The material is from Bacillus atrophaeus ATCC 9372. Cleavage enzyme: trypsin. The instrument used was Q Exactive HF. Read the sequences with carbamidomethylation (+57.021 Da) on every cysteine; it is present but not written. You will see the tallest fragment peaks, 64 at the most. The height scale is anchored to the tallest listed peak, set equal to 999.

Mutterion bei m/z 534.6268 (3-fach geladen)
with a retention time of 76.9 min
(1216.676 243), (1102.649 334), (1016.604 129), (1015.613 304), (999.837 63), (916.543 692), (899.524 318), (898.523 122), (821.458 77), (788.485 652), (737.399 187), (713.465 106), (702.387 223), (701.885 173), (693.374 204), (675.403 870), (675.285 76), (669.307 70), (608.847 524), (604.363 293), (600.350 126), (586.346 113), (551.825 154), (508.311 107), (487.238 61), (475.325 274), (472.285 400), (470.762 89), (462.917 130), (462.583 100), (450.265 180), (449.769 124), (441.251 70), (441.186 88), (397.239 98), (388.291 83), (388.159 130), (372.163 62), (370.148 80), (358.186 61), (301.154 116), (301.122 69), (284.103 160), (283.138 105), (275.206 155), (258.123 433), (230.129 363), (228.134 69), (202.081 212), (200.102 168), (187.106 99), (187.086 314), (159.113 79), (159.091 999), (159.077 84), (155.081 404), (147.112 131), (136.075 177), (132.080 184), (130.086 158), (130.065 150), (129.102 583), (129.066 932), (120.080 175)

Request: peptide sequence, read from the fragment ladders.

In neutral form, the 3+ precursor at m/z 534.6268 has a mass of 1600.859 Da.

y ladder from the C-terminus, baseline water + proton = 19.018:
y1 147.112: +128.094 = K
y2 275.206: +128.094 = K
y3 388.291: +113.085 = L/I
y4 475.325: +87.034 = S
y5 604.363: +129.038 = E
y6 675.403: +71.040 = A
y7 788.485: +113.082 = L/I
y8 916.543: +128.058 = Q
y9 1015.613: +99.070 = V
y10 1102.649: +87.036 = S
y11 1216.676: +114.027 = N
Delta mass, final y ion to intact peptide (MH+): 385.19 = a gap that this step does not resolve

b series, read from the N-terminus, beginning at a proton (1.007):
b ion 129.066: +128.059 = a gap that may be Q, or A + G (this step gives no order)
b ion 200.102: +71.036 = A

b 200.102 plus y 1216.676 differs from the neutral mass plus two protons by 186.10 = W

Sequence with mass gaps: <128.059>AWNSVQLAESLKK. Any L could be I.

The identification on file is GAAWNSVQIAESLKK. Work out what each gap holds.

- GA: calculated 128.059, observed 128.059
Calculated mass 1600.857 Da; observed 1600.859 Da.

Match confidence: confident, 99%
Fragment matches: 147.112 [y1], 275.206 [y2], 388.291 [y3], 475.325 [y4], 604.363 [y5], 675.403 [y6], 788.485 [y7], 916.543 [y8], 1015.613 [y9], 508.311 [y9^2], 1102.649 [y10], 551.825 [y10^2], 1216.676 [y11], 608.847 [y11^2], 701.885 [y12^2], 737.399 [y13^2], 129.066 [b2], 200.102 [b3], 129.102 [y1-H2O], 130.086 [y1-NH3], 899.524 [y8-NH3], 449.769 [y8-H2O^2], 450.265 [y8-NH3^2], 693.374 [y12-NH3^2], 159.113 [internal-SV-CO], 187.106 [internal-SV], 202.081 [internal-NS], 228.134 [internal-VQ], 230.129 [internal-AW-CO], 258.123 [internal-AW], 370.148 [internal-WNS-H2O], 372.163 [internal-AWN], 388.159 [internal-WNS], 159.091 [immonium W], 702.387 [y12^2 M+1]